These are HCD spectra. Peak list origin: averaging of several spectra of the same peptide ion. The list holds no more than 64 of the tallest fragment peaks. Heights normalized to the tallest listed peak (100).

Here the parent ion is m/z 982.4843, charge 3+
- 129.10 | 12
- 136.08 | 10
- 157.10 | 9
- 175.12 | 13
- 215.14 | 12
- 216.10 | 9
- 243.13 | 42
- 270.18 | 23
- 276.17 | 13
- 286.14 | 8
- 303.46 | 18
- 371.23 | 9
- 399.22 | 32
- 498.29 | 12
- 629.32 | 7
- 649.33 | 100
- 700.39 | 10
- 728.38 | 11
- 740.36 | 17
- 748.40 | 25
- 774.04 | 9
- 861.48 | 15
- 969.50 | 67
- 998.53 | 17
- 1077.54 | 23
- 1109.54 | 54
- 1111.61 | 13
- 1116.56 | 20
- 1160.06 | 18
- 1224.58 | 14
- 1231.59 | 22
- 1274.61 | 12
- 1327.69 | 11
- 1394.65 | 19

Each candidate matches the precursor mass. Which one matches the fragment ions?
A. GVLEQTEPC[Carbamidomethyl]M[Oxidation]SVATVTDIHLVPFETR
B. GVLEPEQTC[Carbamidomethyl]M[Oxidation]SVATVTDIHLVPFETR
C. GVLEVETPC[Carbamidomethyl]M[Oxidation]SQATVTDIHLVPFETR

The answer is C, GVLEVETPC[Carbamidomethyl]M[Oxidation]SQATVTDIHLVPFETR. Match counts for b and y ions: 11 for A, 11 for B and 15 for C.

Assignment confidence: 0.99
Identified fragments: 129.10 a2, 157.10 b2, 175.12 y1, 215.14 internal LE-28, 216.10 internal SQ, 243.13 internal LE, 270.18 b3, 276.17 y2, 371.23 a4, 399.22 b4, 498.29 b5, 649.33 y5, 700.39 a7, 728.38 b7, 748.40 y6, 861.48 y7, 998.53 y8, 1077.54 y19-64^2, 1109.54 y19^2, 1160.06 y20^2, 1224.58 y21^2, 1327.69 y11